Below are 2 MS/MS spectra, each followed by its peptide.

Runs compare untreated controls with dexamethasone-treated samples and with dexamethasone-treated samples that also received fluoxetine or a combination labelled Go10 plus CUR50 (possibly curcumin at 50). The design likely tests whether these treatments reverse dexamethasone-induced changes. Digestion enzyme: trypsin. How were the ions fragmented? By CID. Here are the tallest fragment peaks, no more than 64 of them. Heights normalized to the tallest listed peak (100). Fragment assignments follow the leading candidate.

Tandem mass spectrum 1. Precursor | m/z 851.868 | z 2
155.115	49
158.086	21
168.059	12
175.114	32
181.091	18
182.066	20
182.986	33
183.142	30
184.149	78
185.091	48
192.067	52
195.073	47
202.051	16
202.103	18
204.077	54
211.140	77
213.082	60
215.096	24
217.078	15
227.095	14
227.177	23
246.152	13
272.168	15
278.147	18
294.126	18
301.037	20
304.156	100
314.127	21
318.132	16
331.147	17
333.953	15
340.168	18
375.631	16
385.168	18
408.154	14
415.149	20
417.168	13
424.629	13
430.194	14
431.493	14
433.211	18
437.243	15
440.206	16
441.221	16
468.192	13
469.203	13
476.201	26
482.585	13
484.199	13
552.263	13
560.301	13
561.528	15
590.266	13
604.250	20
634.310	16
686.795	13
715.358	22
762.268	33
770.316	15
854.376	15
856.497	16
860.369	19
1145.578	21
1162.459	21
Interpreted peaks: y1-NH3 = 158.086, y1 = 175.114, b2-H2O = 213.082, y2 = 304.156, b3-H2O = 314.127, y4 = 476.201, y5 = 604.250, y7 = 860.369
Top candidate: ETTPLEGDQQQGDER
Certainty: 0.90
Formula: C67H107N21O31
Backbone bonds with an ion: 5 of 14
Observed mass: 1701.721 Da

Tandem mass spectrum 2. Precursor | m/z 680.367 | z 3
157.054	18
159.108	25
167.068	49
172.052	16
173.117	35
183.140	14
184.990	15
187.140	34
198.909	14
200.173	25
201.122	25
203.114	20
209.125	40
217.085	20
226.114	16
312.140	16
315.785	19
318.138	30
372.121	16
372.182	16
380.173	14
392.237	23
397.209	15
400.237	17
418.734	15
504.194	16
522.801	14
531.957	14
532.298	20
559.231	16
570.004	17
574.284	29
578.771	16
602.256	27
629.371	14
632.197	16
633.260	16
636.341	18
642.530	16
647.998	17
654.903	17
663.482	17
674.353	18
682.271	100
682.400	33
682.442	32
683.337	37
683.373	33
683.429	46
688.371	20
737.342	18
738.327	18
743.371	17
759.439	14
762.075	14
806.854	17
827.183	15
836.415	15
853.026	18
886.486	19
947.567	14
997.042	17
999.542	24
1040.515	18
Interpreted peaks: b2 = 201.122, y5 = 574.284, prec-H2O^3+ = 674.353, y6 = 737.342, y7 = 836.415, b8 = 886.486, b9 = 999.542, y9 = 1040.515
Top candidate: VTPQSLFILFGVYGDVQR
Certainty: 0.85
Formula: C96H147N23O26
Backbone bonds with an ion: 6 of 17
Observed mass: 2038.079 Da